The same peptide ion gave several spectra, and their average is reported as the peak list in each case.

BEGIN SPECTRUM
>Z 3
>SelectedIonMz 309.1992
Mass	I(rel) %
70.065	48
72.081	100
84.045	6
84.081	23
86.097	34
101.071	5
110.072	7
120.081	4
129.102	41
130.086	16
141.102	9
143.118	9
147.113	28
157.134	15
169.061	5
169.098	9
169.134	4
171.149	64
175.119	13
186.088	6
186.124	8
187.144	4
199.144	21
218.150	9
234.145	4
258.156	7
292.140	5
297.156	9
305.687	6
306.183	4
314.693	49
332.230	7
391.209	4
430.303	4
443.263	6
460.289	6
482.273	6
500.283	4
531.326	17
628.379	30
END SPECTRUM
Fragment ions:
147.113 → y1 +K
332.230 → y3 +GK
460.289 → y4 +Q
531.326 → y5 +A
628.379 → y6 +P
314.693 → y6^2+
199.144 → b2 +VV
129.102 → y1-H2O
130.086 → y1-NH3
443.263 → y4-NH3
306.183 → y6-NH3^2+
171.149 → a2
141.102 → internal-PA-CO
169.098 → internal-PA
186.088 → internal-QG
186.124 → internal-GK
297.156 → internal-PAQ
482.273 → internal-PAQGK
70.065 → imm. P
72.081 → imm. V
84.045 → imm. Q-NH3
84.081 → imm. K-NH3
101.071 → imm. Q
What it could be:
- VVVPAQGKK - secure, 99%
Modified residues: none; Formula: C42H76N12O11; Matched intensity: 79%; Bonds covered: 6 of 8; Protein match: Isocitrate dehydrogenase [NADP] (icd, P08200); Organism: Escherichia coli

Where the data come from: Sample source (organism): Escherichia coli. MS2 fragmentation method: HCD.